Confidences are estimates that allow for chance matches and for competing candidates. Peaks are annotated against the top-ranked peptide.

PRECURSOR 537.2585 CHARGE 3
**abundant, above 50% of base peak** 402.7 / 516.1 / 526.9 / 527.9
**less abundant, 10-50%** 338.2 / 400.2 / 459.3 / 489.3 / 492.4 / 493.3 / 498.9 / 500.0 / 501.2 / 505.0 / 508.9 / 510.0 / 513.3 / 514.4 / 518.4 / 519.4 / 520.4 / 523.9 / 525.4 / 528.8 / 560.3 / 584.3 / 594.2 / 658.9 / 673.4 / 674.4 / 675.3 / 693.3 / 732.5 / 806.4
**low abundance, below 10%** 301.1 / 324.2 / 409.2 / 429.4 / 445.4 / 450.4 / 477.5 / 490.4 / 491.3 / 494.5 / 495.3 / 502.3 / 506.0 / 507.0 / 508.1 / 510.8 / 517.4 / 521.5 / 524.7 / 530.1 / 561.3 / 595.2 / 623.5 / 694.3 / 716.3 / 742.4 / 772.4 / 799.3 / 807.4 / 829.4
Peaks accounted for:
m/z 493.3: y4
m/z 594.2: y5
m/z 693.3: y6
m/z 806.4: y7
m/z 409.2: b3
m/z 675.3: b5
m/z 402.7: b6 2+
m/z 459.3: b7 2+
m/z 508.9: b8 2+
m/z 658.9: b11 2+
m/z 732.5: b12 2+
m/z 527.9: y9-H2O 2+
m/z 338.2: b5 2+ or y6-H2O 2+
m/z 595.2: y5 isotope
m/z 694.3: y6 isotope
m/z 807.4: y7 isotope
Likeliest peptide: DRHEHELVTQAM(+15.99)K (prob. 99%)
Elemental formula: C66H108N22O23S; Monoisotopic mass: 1608.7678 Da; Mass error: -8.8 ppm; Bonds covered: 8 of 12; Observed mass: 1608.754 Da; Residues whose order the peaks leave open: D1-H3, E4-H5, Q10-A11

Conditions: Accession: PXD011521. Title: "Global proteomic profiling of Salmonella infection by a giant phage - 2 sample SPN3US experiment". Proteolysis: trypsin. Acquisition instrument: LTQ Orbitrap Velos. Expect fragment mass errors of up to 0.5 m/z.